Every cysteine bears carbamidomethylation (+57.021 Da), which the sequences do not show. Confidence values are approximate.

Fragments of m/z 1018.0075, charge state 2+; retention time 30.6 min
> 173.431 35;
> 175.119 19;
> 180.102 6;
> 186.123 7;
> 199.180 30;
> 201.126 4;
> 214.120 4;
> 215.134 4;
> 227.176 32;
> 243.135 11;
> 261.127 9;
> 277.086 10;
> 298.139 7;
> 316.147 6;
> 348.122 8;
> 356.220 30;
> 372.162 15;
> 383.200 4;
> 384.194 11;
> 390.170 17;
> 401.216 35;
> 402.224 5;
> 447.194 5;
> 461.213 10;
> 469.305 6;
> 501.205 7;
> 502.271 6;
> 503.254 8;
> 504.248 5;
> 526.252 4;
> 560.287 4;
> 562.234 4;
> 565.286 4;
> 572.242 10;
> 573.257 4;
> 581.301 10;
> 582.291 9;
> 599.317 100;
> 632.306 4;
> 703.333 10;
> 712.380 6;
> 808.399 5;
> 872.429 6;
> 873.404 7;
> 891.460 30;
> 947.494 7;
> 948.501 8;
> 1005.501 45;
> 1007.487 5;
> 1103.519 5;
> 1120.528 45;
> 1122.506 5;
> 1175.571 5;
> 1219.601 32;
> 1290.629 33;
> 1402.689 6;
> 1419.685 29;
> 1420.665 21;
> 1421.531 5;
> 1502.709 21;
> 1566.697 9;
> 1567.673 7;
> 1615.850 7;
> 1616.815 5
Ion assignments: no ion series assigned
Best hit: no peptide assigned
Precursor neutral mass: 2034.000 Da

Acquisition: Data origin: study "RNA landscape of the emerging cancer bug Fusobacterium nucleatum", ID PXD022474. This one is from Fusobacterium nucleatum subsp. nucleatum ATCC 23726. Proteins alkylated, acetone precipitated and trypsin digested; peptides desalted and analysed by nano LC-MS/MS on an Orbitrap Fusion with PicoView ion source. Protein digestion was performed with trypsin. The spectra come from Orbitrap Fusion, and fragmentation was by HCD.